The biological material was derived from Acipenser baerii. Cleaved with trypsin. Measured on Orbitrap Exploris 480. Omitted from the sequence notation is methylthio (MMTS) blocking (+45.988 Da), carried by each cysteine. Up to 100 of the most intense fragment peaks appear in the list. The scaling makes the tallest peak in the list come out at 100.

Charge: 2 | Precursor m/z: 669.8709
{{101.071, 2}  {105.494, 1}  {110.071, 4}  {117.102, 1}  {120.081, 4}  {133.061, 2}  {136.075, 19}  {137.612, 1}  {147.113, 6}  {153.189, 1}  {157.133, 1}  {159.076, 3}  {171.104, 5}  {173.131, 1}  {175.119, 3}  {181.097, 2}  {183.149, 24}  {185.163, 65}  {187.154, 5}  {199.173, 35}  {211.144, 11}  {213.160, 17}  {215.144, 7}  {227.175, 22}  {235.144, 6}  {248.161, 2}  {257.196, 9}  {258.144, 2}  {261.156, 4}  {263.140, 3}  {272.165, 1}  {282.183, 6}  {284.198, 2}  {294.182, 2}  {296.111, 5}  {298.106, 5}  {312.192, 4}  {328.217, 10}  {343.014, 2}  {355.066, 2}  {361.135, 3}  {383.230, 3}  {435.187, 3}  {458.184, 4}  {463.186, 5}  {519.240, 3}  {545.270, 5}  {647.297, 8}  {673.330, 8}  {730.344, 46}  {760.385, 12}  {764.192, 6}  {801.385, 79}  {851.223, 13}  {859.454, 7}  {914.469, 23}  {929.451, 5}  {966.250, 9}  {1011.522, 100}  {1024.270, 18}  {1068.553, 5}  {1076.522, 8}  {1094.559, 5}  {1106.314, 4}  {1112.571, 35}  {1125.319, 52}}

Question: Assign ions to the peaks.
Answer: [(159.076, "int. AS"), (175.119, "y1"), (183.149, "int. PI-CO"), (211.144, "int. PI"), (227.175, "b2"), (282.183, "int. PIA"), (294.182, "int. ITP-H2O"), (312.192, "int. ITP"), (383.230, "int. TPIA"), (545.270, "y5"), (673.330, "y7"), (730.344, "y8"), (801.385, "y9"), (914.469, "y10"), (1011.522, "y11"), (1094.559, "y12-H2O"), (1112.571, "y12")]

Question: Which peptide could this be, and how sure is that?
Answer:
1) LITPIAGGASEGPR, confident

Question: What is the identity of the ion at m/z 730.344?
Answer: The peak at m/z 730.344 belongs to y8, i.e. the last 8 residues (GGASEGPR), charge 1+.

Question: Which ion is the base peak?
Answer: You are looking at y11 at m/z 1011.522, which corresponds to the last 11 residues (PIAGGASEGPR), charge 1+.

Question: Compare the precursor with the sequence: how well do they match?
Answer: The m/z should be 669.8724 in theory, so the error is -2.3 ppm.

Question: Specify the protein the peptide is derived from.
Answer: L-lactate dehydrogenase (EOD39_18180, A0A444V1K0, Acipenser ruthenus), residues 8 to 21 (shared; other genes: 2).